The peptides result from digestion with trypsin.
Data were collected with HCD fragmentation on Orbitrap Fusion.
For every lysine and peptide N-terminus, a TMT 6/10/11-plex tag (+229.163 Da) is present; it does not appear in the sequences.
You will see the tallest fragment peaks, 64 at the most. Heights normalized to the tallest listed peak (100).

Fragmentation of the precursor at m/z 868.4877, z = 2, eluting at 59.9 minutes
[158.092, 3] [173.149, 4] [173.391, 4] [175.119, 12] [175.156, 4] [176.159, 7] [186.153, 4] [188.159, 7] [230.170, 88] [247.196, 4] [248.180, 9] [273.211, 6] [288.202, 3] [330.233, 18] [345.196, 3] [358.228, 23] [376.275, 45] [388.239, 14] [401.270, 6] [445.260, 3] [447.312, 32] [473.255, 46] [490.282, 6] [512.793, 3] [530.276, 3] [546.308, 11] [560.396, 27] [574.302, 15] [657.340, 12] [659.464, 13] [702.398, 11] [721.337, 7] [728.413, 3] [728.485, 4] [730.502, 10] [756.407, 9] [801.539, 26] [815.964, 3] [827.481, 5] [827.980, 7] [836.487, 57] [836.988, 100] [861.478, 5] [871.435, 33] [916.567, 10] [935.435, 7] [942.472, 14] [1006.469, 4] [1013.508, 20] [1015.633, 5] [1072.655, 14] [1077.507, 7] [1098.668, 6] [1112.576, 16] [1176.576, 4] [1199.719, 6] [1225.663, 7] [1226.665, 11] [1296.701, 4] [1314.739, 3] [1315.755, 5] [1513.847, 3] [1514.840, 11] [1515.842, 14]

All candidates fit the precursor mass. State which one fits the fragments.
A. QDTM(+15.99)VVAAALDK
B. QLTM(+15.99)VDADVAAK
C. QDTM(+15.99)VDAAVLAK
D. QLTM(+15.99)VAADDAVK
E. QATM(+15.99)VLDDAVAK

C, QDTM(+15.99)VDAAVLAK. b and y ions matched in the spectrum: 7 for A, 3 for B, 17 for C, 2 for D and 3 for E.

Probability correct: 0.99
Peak annotations: 376.275 y1, 447.312 y2, 560.396 y3, 659.464 y4, 730.502 y5, 801.539 y6, 401.270 y6++, 916.567 y7, 1015.633 y8, 358.228 b1, 473.255 b2, 574.302 b3, 721.337 b4, 935.435 b6, 1006.469 b7, 1077.507 b8, 1176.576 b9, 1098.668 y9-CH4SO, 1199.719 y10-CH4SO, 1314.739 y11-CH4SO, 657.340 b4-CH4SO, 756.407 b5-CH4SO, 871.435 b6-CH4SO, 942.472 b7-CH4SO, 1013.508 b8-CH4SO, 1112.576 b9-CH4SO, 1225.663 b10-CH4SO, 1296.701 b11-CH4SO, 330.233 a1, 445.260 a2, 546.308 a3, 836.487 parent-CH4SO++, 230.170 intact tag, 836.988 parent-CH4SO++ isotope